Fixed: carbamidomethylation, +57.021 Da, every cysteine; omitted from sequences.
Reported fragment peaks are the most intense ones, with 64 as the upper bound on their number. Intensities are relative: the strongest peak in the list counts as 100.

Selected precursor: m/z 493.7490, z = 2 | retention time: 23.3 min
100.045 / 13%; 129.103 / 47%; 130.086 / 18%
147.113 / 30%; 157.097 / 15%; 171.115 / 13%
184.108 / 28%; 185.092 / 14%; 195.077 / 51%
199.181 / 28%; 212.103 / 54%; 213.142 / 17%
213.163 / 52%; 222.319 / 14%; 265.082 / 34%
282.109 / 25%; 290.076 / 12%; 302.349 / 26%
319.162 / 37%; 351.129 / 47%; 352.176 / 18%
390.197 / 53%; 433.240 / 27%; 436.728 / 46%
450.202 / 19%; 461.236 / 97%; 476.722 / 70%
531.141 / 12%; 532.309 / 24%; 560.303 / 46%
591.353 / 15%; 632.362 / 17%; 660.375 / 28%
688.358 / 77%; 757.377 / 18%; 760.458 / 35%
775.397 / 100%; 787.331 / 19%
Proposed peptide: NPSGAVAAGS(fo)K, probability 0.90
Modifications: formylation on S10; Precursor error: +0.6 ppm; Intensity explained: 58%; Bonds covered: 8 of 10; Measured neutral mass: 985.483 Da; Residues whose order the peaks leave open: G4-A5, G9-S10
Assigned peaks: {"y1-18": 129.10, "y1-17": 130.09, "y1": 147.11, "int. PS-28": 157.10, "int. AV": 171.12, "a2": 184.11, "int. PS": 185.09, "b2-17": 195.08, "b2": 212.10, "b3-17": 282.11, "y3": 319.16, "y4": 390.20, "y10^2": 436.73, "y5": 461.24, "y6": 560.30, "y8": 688.36, "y9": 775.40}

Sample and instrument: Sample organism: Saccharomyces cerevisiae. Conditions of this sample: material: isolated mitochondria; extract: digitonin-solubilised protein complexes, blue native gel slice; fraction: gel slice 113. The digestion used trypsin. Run on Orbitrap Exploris 480.